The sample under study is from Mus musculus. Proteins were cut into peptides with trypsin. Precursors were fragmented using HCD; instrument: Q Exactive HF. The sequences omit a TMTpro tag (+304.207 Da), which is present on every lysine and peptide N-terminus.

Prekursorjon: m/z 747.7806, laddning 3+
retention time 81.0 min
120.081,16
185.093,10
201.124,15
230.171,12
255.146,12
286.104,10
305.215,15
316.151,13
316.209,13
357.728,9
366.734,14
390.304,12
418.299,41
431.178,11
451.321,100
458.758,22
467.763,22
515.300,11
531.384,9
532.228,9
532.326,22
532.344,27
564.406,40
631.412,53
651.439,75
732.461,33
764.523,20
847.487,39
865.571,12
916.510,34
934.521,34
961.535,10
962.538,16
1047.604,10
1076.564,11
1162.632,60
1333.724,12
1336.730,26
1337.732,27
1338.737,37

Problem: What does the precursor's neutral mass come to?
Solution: Neutral mass = 3 × (m/z − 1.00728) = 2240.320 Da.

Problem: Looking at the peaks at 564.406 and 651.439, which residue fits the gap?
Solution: Spacing 87.033 -> serine (S), residue mass 87.032.

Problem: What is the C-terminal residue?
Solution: That is lysine (K).

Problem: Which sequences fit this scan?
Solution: INVTDSLDLTTLSIK
Probability correct: 99%

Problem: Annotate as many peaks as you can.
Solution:
451.321 → y1
651.439 → y3
1162.632 → b8
631.412 → b3
418.299 → b1
564.406 → y2
847.487 → b5
934.521 → b6
916.510 → b6-H2O
732.461 → b4
532.344 → b2
764.523 → y4
201.124 → internal VT
305.215 → tag ion
316.151 → internal VTD
390.304 → a1
865.571 → y5
431.178 → internal DSLD
1047.604 → b7

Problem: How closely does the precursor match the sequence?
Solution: Theoretical m/z 747.7781; mass error +3.3 ppm.